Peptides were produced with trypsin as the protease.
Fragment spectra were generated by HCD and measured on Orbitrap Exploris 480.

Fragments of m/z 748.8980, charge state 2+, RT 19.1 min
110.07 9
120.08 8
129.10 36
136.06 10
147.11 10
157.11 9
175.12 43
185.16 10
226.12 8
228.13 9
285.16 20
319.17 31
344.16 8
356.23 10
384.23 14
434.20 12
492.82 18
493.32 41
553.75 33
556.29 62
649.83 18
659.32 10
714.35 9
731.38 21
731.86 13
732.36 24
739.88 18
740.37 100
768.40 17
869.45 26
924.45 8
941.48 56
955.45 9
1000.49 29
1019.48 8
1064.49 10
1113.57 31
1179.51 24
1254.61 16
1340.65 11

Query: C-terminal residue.
Lysine, K.

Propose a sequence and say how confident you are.
LNGVIMTGSYRTGK 0.99

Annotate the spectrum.
| m/z | ion |
|---|---|
| 129.10 | y1-H2O |
| 147.11 | y1 |
| 228.13 | b2 |
| 285.16 | b3 |
| 356.23 | a4 |
| 384.23 | b4 |
| 768.40 | y7 |
| 869.45 | y8 |
| 1000.49 | y9 |
| 1019.48 | b10-NH3 |
| 1113.57 | y10 |

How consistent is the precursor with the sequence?
-0.2 ppm, based on a calculated m/z of 748.8981.

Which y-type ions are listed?
y1, y7, y8, y9 and y10.